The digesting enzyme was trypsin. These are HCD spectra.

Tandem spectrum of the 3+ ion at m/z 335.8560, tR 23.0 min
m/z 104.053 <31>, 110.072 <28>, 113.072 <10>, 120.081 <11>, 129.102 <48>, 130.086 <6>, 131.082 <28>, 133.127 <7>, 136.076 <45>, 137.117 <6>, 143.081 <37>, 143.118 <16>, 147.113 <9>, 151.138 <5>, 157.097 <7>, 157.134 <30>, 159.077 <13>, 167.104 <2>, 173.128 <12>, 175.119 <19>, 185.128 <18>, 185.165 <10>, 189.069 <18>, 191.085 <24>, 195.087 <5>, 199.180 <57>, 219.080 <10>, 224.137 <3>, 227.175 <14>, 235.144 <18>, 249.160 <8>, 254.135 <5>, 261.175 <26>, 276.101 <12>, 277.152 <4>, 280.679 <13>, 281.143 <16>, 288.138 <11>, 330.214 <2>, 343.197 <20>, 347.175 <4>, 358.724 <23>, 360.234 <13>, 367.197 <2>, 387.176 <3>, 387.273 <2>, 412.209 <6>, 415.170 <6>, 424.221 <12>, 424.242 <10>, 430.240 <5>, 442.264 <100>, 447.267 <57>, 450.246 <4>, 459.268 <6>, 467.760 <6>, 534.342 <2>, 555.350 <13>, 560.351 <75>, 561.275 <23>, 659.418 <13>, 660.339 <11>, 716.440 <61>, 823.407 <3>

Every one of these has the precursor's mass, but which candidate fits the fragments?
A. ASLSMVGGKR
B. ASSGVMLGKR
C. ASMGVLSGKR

ASMGVLSGKR, choice C.

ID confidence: 0.99
Identified fragments: {"104.053": "immonium M", "131.082": "a2", "159.077": "b2", "175.119": "y1", "224.137": "y4++", "276.101": "int. SMG", "280.679": "y5++", "288.138": "int. MGV", "330.214": "y6++", "358.724": "y7++", "360.234": "y3", "424.242": "y8++", "430.240": "y4-NH3", "447.267": "y4", "467.760": "y9++", "560.351": "y5", "659.418": "y6", "716.440": "y7"}